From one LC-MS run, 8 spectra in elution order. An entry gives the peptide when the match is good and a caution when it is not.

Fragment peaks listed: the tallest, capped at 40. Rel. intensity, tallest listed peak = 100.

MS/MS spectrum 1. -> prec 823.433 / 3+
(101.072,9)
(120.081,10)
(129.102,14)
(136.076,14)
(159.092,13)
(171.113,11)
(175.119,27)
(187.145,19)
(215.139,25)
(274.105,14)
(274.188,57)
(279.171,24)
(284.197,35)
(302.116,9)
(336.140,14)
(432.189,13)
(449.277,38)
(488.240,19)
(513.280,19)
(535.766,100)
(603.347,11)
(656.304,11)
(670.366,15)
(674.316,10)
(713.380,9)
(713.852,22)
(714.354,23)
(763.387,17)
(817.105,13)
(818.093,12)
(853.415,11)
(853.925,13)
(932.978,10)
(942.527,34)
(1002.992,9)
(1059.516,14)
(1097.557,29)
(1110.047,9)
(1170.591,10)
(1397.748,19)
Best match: ISEERRPSDGAVEVPLESIEVR isolated at M+1 90%
Protein's organism: Marchantia polymorpha
Order taken from the database: I1-E3, E4-D9, G10-E13, P15-E17, S18-E20
Annotated peaks: 535.77: b9(2+) | 274.19: y2 | 942.53: y8 | 1097.56: b20(2+) | 175.12: y1 | 714.35: b13(2+) iso1 | 713.85: b13(2+) | 763.39: b14(2+) | 171.11: int. AV | 603.35: y5 | 932.98: b17(2+) | 713.38: y19(3+)

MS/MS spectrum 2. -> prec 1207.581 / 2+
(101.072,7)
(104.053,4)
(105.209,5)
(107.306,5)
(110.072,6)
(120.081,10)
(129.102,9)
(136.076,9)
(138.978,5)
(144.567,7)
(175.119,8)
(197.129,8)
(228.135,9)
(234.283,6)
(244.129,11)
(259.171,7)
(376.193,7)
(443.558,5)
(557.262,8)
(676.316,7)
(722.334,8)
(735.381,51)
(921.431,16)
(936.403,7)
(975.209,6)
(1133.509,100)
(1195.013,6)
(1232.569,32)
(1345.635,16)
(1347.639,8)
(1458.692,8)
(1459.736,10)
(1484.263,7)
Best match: FTSGTVETMLLVPDSESEISNR isolated at M+2 90%
Order taken from the database: F1-E7, T8-L10, P13-D14, S15-I19, S20-N21
Annotated peaks: 1133.51: y10 | 1232.57: y11 | 921.43: y8 | 1345.64: y12 | 120.08: imm(F) | 722.33: b7 | 197.13: int. VP | 175.12: y1 | 376.19: y3 | 936.40: b9-18 | 104.05: imm(M)

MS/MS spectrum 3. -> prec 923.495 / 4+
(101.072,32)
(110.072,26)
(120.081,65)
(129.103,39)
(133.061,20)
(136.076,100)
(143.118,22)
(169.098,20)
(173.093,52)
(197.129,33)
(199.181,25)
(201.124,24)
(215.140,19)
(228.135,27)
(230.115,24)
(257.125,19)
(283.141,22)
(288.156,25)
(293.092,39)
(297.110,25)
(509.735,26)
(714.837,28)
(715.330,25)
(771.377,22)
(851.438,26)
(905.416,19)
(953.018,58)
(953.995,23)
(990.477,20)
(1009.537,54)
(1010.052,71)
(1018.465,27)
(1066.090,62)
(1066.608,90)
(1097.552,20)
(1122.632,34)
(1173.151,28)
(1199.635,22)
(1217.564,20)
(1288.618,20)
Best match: LATKESDADSAQQTLLITADQVVVHEGNILEKPR isolated at M+1 60%; other 40%
Annotated peaks: 1066.09: y19(2+) | 953.02: y17(2+) | 1009.54: y18(2+) | 1122.63: y20(2+) | 101.07: imm(Q) | 714.84: b14-18(2+) | 1173.15: y21(2+) | 1018.47: b10 | 509.74: b10(2+) | 110.07: imm(H) | 715.33: b14-17(2+) | 771.38: b15-18(2+) | 1217.56: b12 | 1097.55: b31(3+)

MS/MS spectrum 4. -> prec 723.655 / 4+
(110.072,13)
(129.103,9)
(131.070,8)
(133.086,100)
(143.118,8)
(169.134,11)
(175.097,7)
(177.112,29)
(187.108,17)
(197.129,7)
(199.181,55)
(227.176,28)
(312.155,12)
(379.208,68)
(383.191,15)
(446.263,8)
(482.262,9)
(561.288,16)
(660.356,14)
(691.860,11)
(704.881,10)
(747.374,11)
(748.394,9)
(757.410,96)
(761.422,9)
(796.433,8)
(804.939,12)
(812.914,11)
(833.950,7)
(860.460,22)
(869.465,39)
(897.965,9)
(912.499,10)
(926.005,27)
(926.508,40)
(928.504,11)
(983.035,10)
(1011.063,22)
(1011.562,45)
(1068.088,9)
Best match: LIEPFSRVEISHISELIGLPVDAVEK isolated at M+1 90%
Order taken from the database: E3-H12, I17-G18, A23-K26
Annotated peaks: 757.41: y7 | 379.21: y7(2+) | 199.18: a2 | 1011.56: b18(2+) iso1 | 926.51: y25(3+) | 869.47: b15(2+) | 227.18: b2 | 926.01: b16(2+) | 1011.06: b18(2+) | 860.46: b15-18(2+) | 561.29: y5 | 383.19: int. PVDA | 660.36: y6 | 110.07: imm(H) | 804.94: b14(2+) | 312.16: int. PVD | 169.13: int. PV-28 | 704.88: b12(2+) | 761.42: b13(2+) | 482.26: int. PVDAV | 129.10: y1-18 | 446.26: y4 | 796.43: b14-17(2+) | 197.13: int. PV

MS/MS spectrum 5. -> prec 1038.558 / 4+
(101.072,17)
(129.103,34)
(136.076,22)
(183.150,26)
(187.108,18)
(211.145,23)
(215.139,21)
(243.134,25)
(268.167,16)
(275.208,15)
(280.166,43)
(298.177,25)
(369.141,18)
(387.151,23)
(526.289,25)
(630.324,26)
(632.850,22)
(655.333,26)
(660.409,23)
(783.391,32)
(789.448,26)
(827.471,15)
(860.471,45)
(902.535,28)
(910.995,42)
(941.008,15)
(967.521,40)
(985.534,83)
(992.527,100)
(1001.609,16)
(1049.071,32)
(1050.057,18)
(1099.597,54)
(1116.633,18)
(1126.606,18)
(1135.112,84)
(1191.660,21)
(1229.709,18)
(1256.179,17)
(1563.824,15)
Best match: ELLKQSQSAPLSVEEQIATIYTGVNGYLDVLETGQVKK isolated at M+2 90%
Order taken from the database: E1-L2, L3-Q7, S8-A9, P10-Q16, G23-V24, N25-Y27, T33-V36
Annotated peaks: 992.53: y18(2+) | 1135.11: y21(2+) | 985.53: b9 | 1099.60: y20(2+) | 860.47: y16(2+) | 911.00: y17(2+) | 967.52: b9-18 | 129.10: y1-18 | 1049.07: y19(2+) | 902.54: y8 | 183.15: int. PL-28 | 789.45: y7 | 655.33: int. PLSVEE | 526.29: int. PLSVE | 243.13: b2 | 298.18: b5-17(2+) | 387.15: int. EEQ | 660.41: y6 | 211.15: int. PL | 136.08: imm(Y) | 632.85: b12-18(2+) | 215.14: a2 | 1191.66: y22(2+) | 187.11: int. SV | 1126.61: y21-17(2+) | 369.14: int. EEQ-18 | 1116.63: y10 | 1229.71: y11 | 101.07: imm(Q) | 1001.61: y9 | 827.47: b7 | 1563.82: y14 | 941.01: b17(2+) | 275.21: y2

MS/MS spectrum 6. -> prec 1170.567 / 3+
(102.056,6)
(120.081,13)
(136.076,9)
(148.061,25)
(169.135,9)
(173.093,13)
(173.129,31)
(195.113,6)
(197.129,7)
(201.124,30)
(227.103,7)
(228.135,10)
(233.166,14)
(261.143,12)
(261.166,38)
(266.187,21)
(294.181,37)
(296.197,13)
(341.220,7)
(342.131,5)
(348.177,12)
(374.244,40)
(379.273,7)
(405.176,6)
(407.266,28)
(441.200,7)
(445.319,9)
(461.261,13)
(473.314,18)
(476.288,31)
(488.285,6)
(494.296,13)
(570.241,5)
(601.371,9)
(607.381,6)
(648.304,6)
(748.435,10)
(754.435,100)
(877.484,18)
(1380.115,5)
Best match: LFLVQFEPEYAMEDFGRNPDIDEPPVLSLE 90%
Order taken from the database: L1-L3, P8-E23, P24-V26
Annotated peaks: 754.44: y7 | 374.24: b3 | 294.18: int. PPV | 173.13: int. LS-28 | 201.12: int. LS | 407.27: int. PPVL | 148.06: y1 | 473.31: b4 | 877.48: b7 | 233.17: a2 | 494.30: int. PPVLS | 461.26: y4 | 120.08: imm(F) | 261.14: y2 | 348.18: y3 | 228.14: int. VQ | 748.44: b6 | 136.08: imm(Y) | 601.37: b5 | 445.32: a4 | 169.14: int. PV-28 | 197.13: int. PV | 441.20: int. PDID | 227.10: int. EP | 341.22: int. LVQ | 488.29: int. FLVQ | 607.38: int. PPVLSL | 405.18: int. QFE | 102.06: imm(E) | 195.11: int. PP | 570.24: int. PDIDE | 342.13: int. DEP

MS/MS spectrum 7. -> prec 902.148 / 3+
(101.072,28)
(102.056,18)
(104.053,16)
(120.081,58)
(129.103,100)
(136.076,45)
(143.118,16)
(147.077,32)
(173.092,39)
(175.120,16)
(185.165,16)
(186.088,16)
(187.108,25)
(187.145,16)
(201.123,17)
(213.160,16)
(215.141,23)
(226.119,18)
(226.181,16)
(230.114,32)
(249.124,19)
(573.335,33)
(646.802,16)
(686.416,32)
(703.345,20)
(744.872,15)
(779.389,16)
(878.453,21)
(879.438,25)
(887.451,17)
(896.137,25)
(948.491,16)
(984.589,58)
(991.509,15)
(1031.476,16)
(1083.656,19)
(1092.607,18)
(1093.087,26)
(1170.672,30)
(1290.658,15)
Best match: EFDKTEDDLKALQSVGQIIGEVLR isolated at M+1 90%
Order taken from the database: E1-K4, T5-A11, G16-I18, G20-L23
Annotated peaks: 120.08: imm(F) | 984.59: y9 | 573.34: y5 | 686.42: y6 | 1170.67: y11 | 101.07: imm(Q) | 896.14: precursor-17(3+) | 703.35: b12(2+) | 249.12: a2 | 1083.66: y10 | 102.06: a1 | 1092.61: y20(2+) | 175.12: y1 | 646.80: b11(2+)

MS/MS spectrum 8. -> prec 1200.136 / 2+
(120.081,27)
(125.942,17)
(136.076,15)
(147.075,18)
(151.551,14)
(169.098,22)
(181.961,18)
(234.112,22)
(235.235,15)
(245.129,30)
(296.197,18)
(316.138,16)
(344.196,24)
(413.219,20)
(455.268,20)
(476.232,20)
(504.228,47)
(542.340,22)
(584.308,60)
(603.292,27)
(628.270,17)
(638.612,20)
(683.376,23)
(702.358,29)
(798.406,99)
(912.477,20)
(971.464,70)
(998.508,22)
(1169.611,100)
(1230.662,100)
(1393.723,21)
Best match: VVPFVC[Carbamidomethyl]PADAIPPFLEVDLSTL 60%; other 40%
Annotated peaks: 1169.61: b11 | 1230.66: y11 | 584.31: int. PPFLE | 504.23: int. PFVC[Carbamidomethyl] | 702.36: b6 | 120.08: imm(F) | 344.20: int. VPF | 683.38: int. PPFLEV | 542.34: b5 | 455.27: int. IPPF | 296.20: b3

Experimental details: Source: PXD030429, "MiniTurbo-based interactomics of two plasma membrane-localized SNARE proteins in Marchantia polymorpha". The sample was obtained from Marchantia polymorpha. Protease: trypsin. Instrument: Q Exactive (fragmentation by HCD).